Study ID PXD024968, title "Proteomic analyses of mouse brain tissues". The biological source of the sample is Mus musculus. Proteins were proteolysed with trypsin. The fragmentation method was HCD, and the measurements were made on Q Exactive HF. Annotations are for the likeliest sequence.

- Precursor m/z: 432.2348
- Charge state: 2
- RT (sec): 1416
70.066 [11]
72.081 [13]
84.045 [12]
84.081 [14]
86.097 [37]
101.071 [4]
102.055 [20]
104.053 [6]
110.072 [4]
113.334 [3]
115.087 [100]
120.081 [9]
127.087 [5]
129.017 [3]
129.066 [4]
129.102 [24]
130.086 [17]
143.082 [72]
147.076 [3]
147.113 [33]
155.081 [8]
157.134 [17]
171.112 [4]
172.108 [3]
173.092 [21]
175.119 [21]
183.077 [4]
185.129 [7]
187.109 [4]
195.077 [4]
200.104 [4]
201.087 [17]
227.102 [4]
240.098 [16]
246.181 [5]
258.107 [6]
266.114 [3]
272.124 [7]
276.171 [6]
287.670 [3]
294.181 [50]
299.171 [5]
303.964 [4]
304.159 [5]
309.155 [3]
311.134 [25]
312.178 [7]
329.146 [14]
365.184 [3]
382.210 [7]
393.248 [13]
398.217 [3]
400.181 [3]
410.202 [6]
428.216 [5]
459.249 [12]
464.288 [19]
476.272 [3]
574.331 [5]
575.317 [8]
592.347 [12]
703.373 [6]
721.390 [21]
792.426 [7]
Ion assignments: imm V 72.081; imm E-H2O 84.045; imm K-NH3 84.081; imm Q 101.071; imm E 102.055; a2 115.087; imm F 120.081; y1-H2O 129.102; y1-NH3 130.086; b2 143.082; y1 147.113; internal-AV 171.112; internal-QA-CO 172.108; internal-AE-CO 173.092; internal-AE-H2O 183.077; internal-QA 200.104; internal-AE 201.087; internal-EQ-H2O 240.098; internal-EQ 258.107; b3 272.124; y2-H2O 276.171; y2 294.181; internal-QAV 299.171; internal-AEQ-H2O 311.134; internal-AEQ 329.146; y3 393.248; b4 400.181; internal-EQAV 428.216; y4 464.288; y5-NH3 575.317; y5 592.347; y6-H2O 703.373; y6 721.390; y7 792.426
ID: AAEQAVFK
Estimated probability: 99%
Mods: none; Formula: C39H62N10O12; Calculated monoisotopic mass: 862.4549 Da; Share of listed intensity explained: 74%; Backbone bonds with an ion: 7 of 7; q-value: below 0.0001; From protein: Myosin-binding protein C, fast-type (Mybpc2, Q5XKE0); Position in protein: 447-454; Observed mass: 862.455 Da; Order taken from the database: none